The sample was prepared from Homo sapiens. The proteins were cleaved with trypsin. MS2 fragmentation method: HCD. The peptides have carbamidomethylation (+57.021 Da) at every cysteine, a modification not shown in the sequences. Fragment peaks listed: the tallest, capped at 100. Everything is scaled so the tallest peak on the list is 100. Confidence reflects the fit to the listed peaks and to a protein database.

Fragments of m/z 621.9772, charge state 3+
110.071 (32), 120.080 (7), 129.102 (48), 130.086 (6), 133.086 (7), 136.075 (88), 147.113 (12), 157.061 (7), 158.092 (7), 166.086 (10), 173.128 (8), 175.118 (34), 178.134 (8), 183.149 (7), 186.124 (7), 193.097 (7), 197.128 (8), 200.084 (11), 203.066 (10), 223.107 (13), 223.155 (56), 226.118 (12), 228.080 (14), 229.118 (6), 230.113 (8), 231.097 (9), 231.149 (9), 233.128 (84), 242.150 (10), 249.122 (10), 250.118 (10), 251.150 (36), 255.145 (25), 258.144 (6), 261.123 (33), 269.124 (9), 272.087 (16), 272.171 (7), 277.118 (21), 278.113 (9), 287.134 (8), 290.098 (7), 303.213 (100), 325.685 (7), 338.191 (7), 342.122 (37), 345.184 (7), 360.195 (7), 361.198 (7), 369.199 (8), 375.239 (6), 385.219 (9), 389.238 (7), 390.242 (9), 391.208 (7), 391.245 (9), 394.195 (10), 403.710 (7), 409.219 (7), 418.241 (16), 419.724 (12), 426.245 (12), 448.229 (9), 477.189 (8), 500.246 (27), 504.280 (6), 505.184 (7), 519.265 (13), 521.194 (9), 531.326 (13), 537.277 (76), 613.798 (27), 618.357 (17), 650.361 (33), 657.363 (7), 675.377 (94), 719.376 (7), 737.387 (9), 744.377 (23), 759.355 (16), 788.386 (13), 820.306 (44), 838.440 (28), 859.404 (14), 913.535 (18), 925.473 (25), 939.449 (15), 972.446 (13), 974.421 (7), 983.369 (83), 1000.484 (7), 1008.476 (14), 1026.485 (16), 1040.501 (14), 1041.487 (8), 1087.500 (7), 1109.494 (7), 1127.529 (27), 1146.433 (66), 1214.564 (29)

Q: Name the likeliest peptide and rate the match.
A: HIGTQISSDSYGSIDKR
Probability correct: 0.99

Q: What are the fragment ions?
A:
  175.118 y1
  303.213 y2
  418.241 y3
  531.326 y4
  618.357 y5
  675.377 y6
  338.191 y6^2
  838.440 y7
  419.724 y7^2
  925.473 y8
  1040.501 y9
  1127.529 y10
  1214.564 y11
  251.150 b2
  409.219 b4
  537.277 b5
  650.361 b6
  325.685 b6^2
  737.387 b7
  369.199 b7^2
  939.449 b9
  1026.485 b10
  158.092 y1-17
  657.363 y6-18
  391.208 b4-18
  519.265 b5-18
  719.376 b7-18
  360.195 b7-18^2
  403.710 b8-18^2
  1008.476 b10-18
  223.155 a2
  203.066 internal SD
  229.118 internal ID
  230.113 internal TQ
  242.150 internal QI
  258.144 internal GSI
  269.124 internal GTQ-18
  272.087 internal SSD-18
  287.134 internal GTQ
  290.098 internal SSD
  110.071 imm H
  136.075 imm Y

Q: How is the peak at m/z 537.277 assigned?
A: The ion at m/z 537.277 is b5, corresponding to the first 5 residues (HIGTQ), charge 1+.

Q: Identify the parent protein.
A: Little elongation complex subunit 1 (ICE1, Q9Y2F5), residues 186 to 202.

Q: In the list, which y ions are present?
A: y1, y2, y3, y4, y5, y6, y7, y8, y9, y10 and y11.

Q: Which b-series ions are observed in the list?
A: b2, b4, b5, b6, b7, b9 and b10.